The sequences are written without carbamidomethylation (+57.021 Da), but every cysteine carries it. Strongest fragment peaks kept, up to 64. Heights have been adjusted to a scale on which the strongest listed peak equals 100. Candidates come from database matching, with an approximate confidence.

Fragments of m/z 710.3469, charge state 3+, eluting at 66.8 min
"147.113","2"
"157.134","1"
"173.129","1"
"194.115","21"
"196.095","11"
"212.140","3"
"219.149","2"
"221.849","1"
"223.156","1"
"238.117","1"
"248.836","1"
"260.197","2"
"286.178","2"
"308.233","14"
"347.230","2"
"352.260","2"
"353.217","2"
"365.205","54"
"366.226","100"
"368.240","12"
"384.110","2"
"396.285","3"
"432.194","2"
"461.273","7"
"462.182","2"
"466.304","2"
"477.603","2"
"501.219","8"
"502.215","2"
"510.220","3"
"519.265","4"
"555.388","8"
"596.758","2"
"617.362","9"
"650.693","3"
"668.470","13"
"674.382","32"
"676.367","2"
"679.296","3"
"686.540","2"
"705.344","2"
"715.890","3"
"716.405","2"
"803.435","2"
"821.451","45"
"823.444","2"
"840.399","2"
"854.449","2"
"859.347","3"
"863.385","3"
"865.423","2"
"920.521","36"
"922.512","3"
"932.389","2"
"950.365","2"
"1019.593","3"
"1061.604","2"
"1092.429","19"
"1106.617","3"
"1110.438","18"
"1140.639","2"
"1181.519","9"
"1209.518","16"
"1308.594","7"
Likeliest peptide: (carb)-VGYRCPSCSVVFGGVNSIK (0.99)
Elemental formula: C91H145N27O28S2; Theoretical neutral mass: 2128.0194 Da; Bonds covered: 13 of 18; Taxon: Homo sapiens
Fragment ions:
"147.113","2" (y1)
"157.134","1" (none)
"173.129","1" (none)
"194.115","21" (none)
"196.095","11" (none)
"212.140","3" (none)
"219.149","2" (none)
"221.849","1" (none)
"223.156","1" (none)
"238.117","1" (none)
"248.836","1" (none)
"260.197","2" (y2)
"286.178","2" (internal SVV)
"308.233","14" (none)
"347.230","2" (y3)
"352.260","2" (none)
"353.217","2" (none)
"365.205","54" (none)
"366.226","100" (none)
"368.240","12" (none)
"384.110","2" (none)
"396.285","3" (none)
"432.194","2" (b7 2+)
"461.273","7" (y4)
"462.182","2" (none)
"466.304","2" (none)
"477.603","2" (none)
"501.219","8" (none)
"502.215","2" (none)
"510.220","3" (none)
"519.265","4" (b4)
"555.388","8" (none)
"596.758","2" (none)
"617.362","9" (y6)
"650.693","3" (none)
"668.470","13" (none)
"674.382","32" (y7)
"676.367","2" (none)
"679.296","3" (b5)
"686.540","2" (none)
"705.344","2" (none)
"715.890","3" (none)
"716.405","2" (none)
"803.435","2" (y8-H2O)
"821.451","45" (y8)
"823.444","2" (none)
"840.399","2" (none)
"854.449","2" (none)
"859.347","3" (none)
"863.385","3" (b7)
"865.423","2" (none)
"920.521","36" (y9)
"922.512","3" (none)
"932.389","2" (none)
"950.365","2" (none)
"1019.593","3" (y10)
"1061.604","2" (none)
"1092.429","19" (b9-H2O)
"1106.617","3" (y11)
"1110.438","18" (b9)
"1140.639","2" (none)
"1181.519","9" (a10)
"1209.518","16" (b10)
"1308.594","7" (b11)

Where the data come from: The sample originates from Homo sapiens. Recorded for this sample: strain: U2OS; treatment: hydroxyurea; time: 2 h; extract: His10-SUMO-2 conjugate purification (denaturing). The proteins were cleaved with trypsin. Dissociation method: HCD.